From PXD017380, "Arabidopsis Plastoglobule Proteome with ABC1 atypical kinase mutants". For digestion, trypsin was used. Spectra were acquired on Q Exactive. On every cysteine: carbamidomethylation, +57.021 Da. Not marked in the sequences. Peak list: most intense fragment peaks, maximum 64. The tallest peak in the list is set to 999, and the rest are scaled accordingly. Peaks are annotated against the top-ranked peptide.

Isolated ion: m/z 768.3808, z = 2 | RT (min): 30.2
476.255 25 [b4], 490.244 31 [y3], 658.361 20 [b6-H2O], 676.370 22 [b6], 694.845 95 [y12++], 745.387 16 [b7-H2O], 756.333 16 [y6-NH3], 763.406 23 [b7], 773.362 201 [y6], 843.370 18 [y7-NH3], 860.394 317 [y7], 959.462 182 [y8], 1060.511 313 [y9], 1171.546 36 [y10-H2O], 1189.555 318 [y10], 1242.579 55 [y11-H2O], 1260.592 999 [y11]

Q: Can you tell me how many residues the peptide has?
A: Residue count: 13.

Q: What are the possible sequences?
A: FKAETVSPGEWER (confident)

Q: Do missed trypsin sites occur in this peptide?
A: 1 missed, following K2.

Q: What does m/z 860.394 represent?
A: The signal at m/z 860.394 is annotated y7: the last 7 residues (SPGEWER), charge 1+.

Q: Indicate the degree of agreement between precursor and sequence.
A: Compared with the calculated m/z (768.3781), the error amounts to +3.5 ppm.

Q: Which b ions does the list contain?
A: b4, b6 and b7.